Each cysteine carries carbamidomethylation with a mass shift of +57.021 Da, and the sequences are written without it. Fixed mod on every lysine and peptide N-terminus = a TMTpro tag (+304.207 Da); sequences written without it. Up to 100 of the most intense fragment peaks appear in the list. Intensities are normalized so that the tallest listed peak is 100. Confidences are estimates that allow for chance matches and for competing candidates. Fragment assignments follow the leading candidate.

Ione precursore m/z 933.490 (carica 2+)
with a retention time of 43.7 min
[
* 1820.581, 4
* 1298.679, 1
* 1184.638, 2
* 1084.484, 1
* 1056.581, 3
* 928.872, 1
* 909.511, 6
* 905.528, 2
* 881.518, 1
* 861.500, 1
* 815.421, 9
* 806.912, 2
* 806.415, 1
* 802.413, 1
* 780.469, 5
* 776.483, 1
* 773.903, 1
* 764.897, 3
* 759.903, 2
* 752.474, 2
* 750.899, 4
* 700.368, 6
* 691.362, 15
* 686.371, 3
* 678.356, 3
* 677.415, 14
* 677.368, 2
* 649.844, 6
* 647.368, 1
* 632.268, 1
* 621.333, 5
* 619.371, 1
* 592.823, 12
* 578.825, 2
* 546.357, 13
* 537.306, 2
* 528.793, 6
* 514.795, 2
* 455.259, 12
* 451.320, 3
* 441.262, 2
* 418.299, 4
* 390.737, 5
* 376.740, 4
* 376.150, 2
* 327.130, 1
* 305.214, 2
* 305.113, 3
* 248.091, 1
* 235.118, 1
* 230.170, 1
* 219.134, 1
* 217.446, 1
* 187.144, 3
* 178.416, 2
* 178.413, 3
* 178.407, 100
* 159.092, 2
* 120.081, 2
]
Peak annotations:
* 219.13 = y2 +IS
* 418.30 = b1 +L
* 546.36 = b2 +Q
* 780.47 = b4 +PH
* 909.51 = b5 +E
* 1056.58 = b6 +F
* 1184.64 = b7 +Q
* 592.82 = b7++
* 621.33 = b8++ +G
* 1298.68 = b9 +G
* 649.84 = b9++
* 700.37 = b10++ +T
* 773.90 = b11++ +F
* 691.36 = b10-H2O++
* 764.90 = b11-H2O++
* 815.42 = b12-H2O++
* 752.47 = a4
* 881.52 = a5
* 120.08 = imm. F
* 305.21 = whole tag
Putative IDs:
1. LQPHEFQGGTFTIS 0.99
Mods: only the fixed ones; Molecular formula: C79[13C]7H129N19[15N]2O25; Calculated monoisotopic mass: 1864.9644 Da; Cleavages seen: 11 of 13; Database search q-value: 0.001; From protein: Dihydrolipoyllysine-residue acetyltransferase component of pyruvate dehydrogenase complex, mitochondrial (DLAT, P10515); Stretches of unproven order: P3-H4, I13-S14

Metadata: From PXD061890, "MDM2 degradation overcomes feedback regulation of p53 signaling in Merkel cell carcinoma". Taxonomy: Homo sapiens. The digesting enzyme was trypsin. Mass spectrometer Orbitrap Fusion Lumos, fragmentation HCD.